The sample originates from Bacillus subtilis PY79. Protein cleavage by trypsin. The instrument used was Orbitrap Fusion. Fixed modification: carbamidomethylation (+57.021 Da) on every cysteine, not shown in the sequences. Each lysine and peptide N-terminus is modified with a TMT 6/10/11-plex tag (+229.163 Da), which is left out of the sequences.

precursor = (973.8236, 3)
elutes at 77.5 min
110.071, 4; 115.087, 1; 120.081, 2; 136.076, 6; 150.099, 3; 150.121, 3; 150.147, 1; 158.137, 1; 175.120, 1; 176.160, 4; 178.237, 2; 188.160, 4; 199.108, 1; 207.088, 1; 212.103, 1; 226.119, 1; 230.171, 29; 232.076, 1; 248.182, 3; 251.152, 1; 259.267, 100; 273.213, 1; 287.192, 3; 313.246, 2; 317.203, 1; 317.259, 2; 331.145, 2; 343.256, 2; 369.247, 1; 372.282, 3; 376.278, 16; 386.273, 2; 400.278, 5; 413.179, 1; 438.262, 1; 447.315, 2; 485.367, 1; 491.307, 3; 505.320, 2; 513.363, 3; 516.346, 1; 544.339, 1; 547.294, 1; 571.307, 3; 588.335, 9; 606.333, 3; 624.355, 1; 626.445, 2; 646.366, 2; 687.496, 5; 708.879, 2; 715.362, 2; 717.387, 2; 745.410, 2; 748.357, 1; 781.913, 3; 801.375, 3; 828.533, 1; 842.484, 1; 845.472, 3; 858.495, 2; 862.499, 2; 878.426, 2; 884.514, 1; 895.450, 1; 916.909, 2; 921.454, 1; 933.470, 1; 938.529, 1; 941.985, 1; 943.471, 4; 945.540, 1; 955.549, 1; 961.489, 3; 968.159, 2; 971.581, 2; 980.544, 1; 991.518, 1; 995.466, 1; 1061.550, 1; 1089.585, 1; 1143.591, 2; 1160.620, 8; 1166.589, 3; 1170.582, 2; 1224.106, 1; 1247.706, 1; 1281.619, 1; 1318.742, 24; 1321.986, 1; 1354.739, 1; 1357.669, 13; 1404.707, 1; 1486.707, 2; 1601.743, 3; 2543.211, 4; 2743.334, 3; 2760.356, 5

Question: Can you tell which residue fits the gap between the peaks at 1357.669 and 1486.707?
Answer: gap=129.038; residue=glutamate (E); residue mass=129.043

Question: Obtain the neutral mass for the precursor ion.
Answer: The expression (m/z − 1.00728) × 3 evaluates to 2918.449 Da.

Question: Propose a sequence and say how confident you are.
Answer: RSDGSYISFDEN(deam)ACVIIRDDK (near certain, 99%)

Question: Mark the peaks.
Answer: cleaved tag = 230.171; y9 = 1318.742; y1 = 376.278; b10 = 1357.669; b3 = 588.335; imm. Y = 136.076; y11(2+) = 781.913; b3-NH3 = 571.307; b12 = 1601.743; b12(2+) = 801.375; y18(2+) = 1166.589; y2 = 491.307; y3 = 606.333; y6-NH3 = 971.581; int ACV = 331.145; imm. F = 120.081; b6-NH3 = 878.426; y4-NH3 = 745.410; y10(2+) = 717.387; y10-NH3(2+) = 708.879; b11 = 1486.707; y5-NH3 = 858.495; b14(2+) = 916.909; b5-NH3 = 715.362; b1 = 386.273; precursor-NH3(3+) = 968.159; b6 = 895.450; y5(2+) = 438.262; b7-NH3 = 991.518; y8(2+) = 624.355; y7(2+) = 544.339; y8 = 1247.706; y19(2+) = 1224.106